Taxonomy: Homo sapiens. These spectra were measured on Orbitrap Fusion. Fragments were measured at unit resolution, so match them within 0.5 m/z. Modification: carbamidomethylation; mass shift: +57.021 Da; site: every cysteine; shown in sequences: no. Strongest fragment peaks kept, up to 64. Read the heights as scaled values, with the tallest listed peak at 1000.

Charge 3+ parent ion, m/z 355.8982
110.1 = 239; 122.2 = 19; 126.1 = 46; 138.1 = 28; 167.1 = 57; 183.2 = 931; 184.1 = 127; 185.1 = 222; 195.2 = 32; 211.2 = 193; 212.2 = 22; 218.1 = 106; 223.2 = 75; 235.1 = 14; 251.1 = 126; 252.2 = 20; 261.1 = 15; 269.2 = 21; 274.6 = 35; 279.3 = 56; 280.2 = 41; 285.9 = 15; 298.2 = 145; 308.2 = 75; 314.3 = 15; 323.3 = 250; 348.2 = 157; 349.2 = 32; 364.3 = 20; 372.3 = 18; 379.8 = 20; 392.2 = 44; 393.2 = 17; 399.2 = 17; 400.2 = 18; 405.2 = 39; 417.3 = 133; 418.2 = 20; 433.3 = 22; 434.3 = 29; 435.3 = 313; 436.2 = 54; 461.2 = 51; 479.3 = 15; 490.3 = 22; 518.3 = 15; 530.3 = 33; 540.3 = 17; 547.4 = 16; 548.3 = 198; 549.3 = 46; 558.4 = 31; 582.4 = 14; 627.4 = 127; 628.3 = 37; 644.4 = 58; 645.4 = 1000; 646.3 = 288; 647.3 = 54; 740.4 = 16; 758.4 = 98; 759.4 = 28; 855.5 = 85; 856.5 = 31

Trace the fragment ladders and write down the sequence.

For precursor m/z 355.8982 and charge 3+: neutral mass 1064.673 Da.

y series, reading in from the C-terminus, initial value water plus a proton (19.018):
y 185.1: +166.1 = an unresolved gap
y 298.2: +113.1 = L/I
y 435.3: +137.1 = H
y 548.3: +113.0 = L/I
y 645.4: +97.1 = P
y 758.4: +113.0 = L/I
y 855.5: +97.1 = P
Last y -> MH+ (whole peptide): 210.2 = possibly L/I + P (order not shown)

b ladder, starting at 1.007 for a proton, read from the N-terminus:
b2 211.2: +210.2 = possibly L/I + P (order not shown)
b3 308.2: +97.0 = P
b5 518.3: +210.1 = possibly L/I + P (order not shown)

What the steps support is (210.2 Da)PLPLHL(166.1 Da); they leave the rest open. I and L are not distinguished.

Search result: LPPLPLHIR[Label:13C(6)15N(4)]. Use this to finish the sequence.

LP weighs 210.137, for the gap of 210.2.
R[Label:13C(6)15N(4)] weighs 166.109, for the gap of 166.1.
Calculated mass 1064.673 Da; observed 1064.673 Da.

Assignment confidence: confident
Fragment assignments: y_1 = 185.1; y_2 = 298.2; y_3 = 435.3; y_3(2+) = 218.1; y_4 = 548.3; y_4(2+) = 274.6; y_5 = 645.4; y_5(2+) = 323.3; y_6 = 758.4; y_7 = 855.5; b_2 = 211.2; b_3 = 308.2; b_5 = 518.3; y_1-18 = 167.1; y_3-18 = 417.3; a_2 = 183.2; b_5-18(2+) or b_5-17(2+) = 251.1; H immonium = 110.1; y_3-18 isotope = 418.2; y_3 isotope = 436.2; y_4 isotope = 549.3; y_5 isotope = 646.3; y_6 isotope = 759.4; y_7 isotope = 856.5